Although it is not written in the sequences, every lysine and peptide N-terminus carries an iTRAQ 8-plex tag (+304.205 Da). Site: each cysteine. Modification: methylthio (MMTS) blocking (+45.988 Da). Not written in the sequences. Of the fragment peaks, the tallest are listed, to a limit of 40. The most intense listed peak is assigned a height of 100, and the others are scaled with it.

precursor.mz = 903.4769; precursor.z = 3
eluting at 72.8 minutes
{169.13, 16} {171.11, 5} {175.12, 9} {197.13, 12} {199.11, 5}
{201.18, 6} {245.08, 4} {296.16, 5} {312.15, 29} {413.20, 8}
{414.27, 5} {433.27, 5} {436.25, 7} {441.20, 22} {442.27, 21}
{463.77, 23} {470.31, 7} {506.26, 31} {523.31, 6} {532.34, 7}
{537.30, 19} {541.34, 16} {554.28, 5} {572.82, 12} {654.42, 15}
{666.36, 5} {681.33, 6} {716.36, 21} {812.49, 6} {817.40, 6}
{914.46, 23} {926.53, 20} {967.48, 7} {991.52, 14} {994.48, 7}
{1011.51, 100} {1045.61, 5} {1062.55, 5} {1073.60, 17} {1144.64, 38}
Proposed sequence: HVLSANFAPVDELPPTPCPVVR [99%]
Modified residues: only the fixed ones
Error: -1.6 ppm
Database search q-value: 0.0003
Observed mass: 2707.409 Da
Order not shown by the fragments: S4-A5, P9-L13, P17-C18, P19-V21
Interpreted peaks:
{169.13, 16} [int(PV-CO)] {171.11, 5} [int(PT-CO)] {175.12, 9} [y1+] {197.13, 12} [int(PV)] {199.11, 5} [int(PT)]
{201.18, 6} [?] {245.08, 4} [int(DE)] {296.16, 5} [int(PPT)] {312.15, 29} [int(PVD)] {413.20, 8} [?]
{414.27, 5} [a1+] {433.27, 5} [?] {436.25, 7} [?] {441.20, 22} [int(PVDE)] {442.27, 21} [b1+]
{463.77, 23} [b6++] {470.31, 7} [y4+] {506.26, 31} [y9++] {523.31, 6} [?] {532.34, 7} [?]
{537.30, 19} [b7++] {541.34, 16} [b2+] {554.28, 5} [y10-NH3++] {572.82, 12} [b8++] {654.42, 15} [b3+]
{666.36, 5} [?] {681.33, 6} [?] {716.36, 21} [y6+] {812.49, 6} [b5+] {817.40, 6} [y7+]
{914.46, 23} [y8+] {926.53, 20} [b6+] {967.48, 7} [?] {991.52, 14} [?] {994.48, 7} [y9-NH3+]
{1011.51, 100} [y9+] {1045.61, 5} [a7+] {1062.55, 5} [?] {1073.60, 17} [b7+] {1144.64, 38} [b8+]

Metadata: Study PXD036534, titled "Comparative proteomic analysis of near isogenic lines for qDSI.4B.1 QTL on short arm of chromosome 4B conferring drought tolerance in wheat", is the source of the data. Sample origin: Triticum aestivum. Sample conditions: strain: near-isogenic line pair qDSI.4B.1-8; material: flag leaf; time: 7 days after anthesis; fraction: 8. Cleavage enzyme: trypsin. Note that the instrument was Q Exactive HF.